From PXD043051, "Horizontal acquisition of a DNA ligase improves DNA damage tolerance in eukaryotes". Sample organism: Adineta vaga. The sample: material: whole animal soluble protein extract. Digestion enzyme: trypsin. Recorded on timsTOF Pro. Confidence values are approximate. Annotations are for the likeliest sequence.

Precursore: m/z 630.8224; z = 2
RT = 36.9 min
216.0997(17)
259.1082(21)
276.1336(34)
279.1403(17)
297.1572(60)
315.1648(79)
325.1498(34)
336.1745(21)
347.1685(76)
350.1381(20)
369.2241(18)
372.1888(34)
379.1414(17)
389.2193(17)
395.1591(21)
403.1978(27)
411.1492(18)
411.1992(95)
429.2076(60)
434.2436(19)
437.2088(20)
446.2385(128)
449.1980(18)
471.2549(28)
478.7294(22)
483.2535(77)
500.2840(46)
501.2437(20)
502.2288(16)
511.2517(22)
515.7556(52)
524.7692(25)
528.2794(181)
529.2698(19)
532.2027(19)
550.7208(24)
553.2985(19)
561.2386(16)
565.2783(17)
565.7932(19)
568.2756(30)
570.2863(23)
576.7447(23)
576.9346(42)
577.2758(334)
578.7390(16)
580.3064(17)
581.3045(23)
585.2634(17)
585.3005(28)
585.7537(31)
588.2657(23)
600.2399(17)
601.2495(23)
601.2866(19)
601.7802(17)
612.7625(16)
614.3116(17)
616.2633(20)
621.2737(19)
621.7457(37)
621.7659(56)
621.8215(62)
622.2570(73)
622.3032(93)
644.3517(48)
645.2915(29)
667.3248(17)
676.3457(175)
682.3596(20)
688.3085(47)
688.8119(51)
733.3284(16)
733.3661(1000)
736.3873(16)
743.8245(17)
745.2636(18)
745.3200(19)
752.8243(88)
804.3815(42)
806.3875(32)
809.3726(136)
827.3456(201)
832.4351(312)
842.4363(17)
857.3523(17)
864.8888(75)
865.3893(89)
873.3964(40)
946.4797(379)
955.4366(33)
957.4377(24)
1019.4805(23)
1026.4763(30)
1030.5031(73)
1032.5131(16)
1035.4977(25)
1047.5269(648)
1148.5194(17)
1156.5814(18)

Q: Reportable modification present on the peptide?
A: Negative.

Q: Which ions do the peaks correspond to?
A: y3 347.1685, y4 446.2385, y5 577.2758, y6 676.3457, y7 733.3661, y8 832.4351, y9 946.4797, y10 1047.5269, b3 315.1648, b4 429.2076, b5 528.2794, b6 585.3005, y10-NH3 1030.5031, y10-NH3 2+ 515.7556, b3-H2O 297.1572, b4-H2O 411.1992, b5-NH3 511.2517, b6-NH3 568.2756, a5 500.2840, prec-H2O 2+ 621.8215, prec-NH3 2+ 622.3032, int. TN 216.0997, int. TNVG 372.1888

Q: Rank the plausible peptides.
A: NVTNVGVMVGDR, probability 0.99

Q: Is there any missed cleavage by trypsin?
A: None.